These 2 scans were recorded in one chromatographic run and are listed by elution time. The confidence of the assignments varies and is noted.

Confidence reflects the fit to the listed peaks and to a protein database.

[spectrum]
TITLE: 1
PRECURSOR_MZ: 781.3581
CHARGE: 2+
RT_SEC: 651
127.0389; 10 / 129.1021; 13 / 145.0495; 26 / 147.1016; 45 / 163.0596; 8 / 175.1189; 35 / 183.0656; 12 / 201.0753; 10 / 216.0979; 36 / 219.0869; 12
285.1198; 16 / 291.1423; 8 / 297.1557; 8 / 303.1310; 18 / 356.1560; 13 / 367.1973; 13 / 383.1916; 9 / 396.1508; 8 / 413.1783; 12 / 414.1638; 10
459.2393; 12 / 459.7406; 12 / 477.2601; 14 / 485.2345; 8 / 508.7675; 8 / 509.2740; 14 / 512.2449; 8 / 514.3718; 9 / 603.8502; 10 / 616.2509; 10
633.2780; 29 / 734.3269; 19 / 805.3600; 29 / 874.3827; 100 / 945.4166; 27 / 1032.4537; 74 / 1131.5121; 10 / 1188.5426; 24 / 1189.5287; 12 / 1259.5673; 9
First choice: no peptide assigned

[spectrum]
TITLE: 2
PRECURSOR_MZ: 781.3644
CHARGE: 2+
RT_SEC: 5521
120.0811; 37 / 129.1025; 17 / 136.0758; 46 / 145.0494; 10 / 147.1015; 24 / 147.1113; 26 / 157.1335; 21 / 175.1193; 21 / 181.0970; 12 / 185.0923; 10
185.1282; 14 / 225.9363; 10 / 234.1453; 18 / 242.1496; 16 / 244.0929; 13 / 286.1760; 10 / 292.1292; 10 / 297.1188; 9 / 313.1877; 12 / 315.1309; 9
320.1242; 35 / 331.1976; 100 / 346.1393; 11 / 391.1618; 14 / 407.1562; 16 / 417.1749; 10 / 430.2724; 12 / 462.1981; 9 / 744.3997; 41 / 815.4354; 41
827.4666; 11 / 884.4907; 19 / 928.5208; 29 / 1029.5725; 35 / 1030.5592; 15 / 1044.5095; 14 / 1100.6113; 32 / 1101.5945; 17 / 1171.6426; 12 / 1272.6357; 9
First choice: unassigned
Some peaks fit a peptide that may have been co-isolated: FGDAAATLAGQEAIAR, charge 2, m/z 781.40; its peaks: 175.1193 is y1 | 320.1242 is b3 | 391.1618 is b4 | 462.1981 is b5 | 744.3997 is y7 | 815.4354 is y8 | 928.5208 is y9 | 1029.5725 is y10 | 1100.6113 is y11 | 1171.6426 is y12

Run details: Organism: Chlamydomonas reinhardtii. The study asks how different transition zone proteins control the protein composition of cilia in Chlamydomonas reinhardtii. Cilia were isolated from wild type and three transition zone mutants (tctn1, cep290, nphp4) and profiled by label-free proteomics. Proteins were digested with trypsin. These are HCD spectra acquired on Q Exactive HF.